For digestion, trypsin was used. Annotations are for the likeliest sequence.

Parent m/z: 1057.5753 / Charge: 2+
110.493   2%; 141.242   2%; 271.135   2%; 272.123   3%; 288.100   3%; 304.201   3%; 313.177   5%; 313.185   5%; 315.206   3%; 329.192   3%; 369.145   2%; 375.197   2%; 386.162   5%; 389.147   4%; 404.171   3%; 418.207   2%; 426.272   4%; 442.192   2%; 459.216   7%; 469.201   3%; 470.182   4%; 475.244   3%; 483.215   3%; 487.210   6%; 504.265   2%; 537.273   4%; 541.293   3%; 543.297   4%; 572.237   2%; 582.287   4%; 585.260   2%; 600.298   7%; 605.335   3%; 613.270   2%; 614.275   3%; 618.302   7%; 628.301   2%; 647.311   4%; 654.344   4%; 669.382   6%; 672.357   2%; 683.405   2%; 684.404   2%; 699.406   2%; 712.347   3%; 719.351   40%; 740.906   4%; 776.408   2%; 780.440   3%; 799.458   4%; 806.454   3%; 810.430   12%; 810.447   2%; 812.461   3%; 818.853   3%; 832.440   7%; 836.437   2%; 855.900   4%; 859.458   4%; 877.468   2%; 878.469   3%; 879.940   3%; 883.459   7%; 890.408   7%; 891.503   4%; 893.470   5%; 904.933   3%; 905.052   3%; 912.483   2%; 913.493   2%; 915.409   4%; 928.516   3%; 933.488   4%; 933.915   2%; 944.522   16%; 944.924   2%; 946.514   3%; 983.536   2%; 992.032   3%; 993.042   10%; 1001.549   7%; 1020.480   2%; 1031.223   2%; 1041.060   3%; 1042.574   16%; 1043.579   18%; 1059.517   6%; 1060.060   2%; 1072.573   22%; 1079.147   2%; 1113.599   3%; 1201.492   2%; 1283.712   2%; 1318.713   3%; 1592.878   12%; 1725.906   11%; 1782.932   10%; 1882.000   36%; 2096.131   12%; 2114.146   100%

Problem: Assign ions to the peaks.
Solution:
ion	m/z
y5	504.27
y6 +N	618.30
y7 +T	719.35
y8 +I	832.44
y10 +PL	1042.57
y11 +A	1113.60
b3 +NVV	313.19
b4 +L	426.27
b5 +D	541.29
b6 +K	669.38
b8 +QF	944.52
b9 +G	1001.55
b10 +A	1072.57
b16	1725.91
b17 +G	1782.93
b18 +V	1882.00
b19(2+) +T	992.03
y6-18	600.30
y9-17	928.52
y16-17(2+)	836.44
b7-17	780.44
b9-18	983.54
b15-18	1592.88
b17-17(2+)	883.46
prec	2114.15
int DGV	272.12
int PLITND	654.34
y10 iso1	1043.58

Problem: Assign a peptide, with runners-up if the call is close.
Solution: NVVLDKQFGAPLITNDGVTI
Match probability: 0.99

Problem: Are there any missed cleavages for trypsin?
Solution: No cut occurred after K6, so the count is 1.

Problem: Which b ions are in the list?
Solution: b3, b4, b5, b6, b8, b9, b10, b16, b17, b18 and b19.

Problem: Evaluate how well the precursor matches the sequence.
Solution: The mass error is -2.8 ppm, as the calculated m/z is 1057.5782.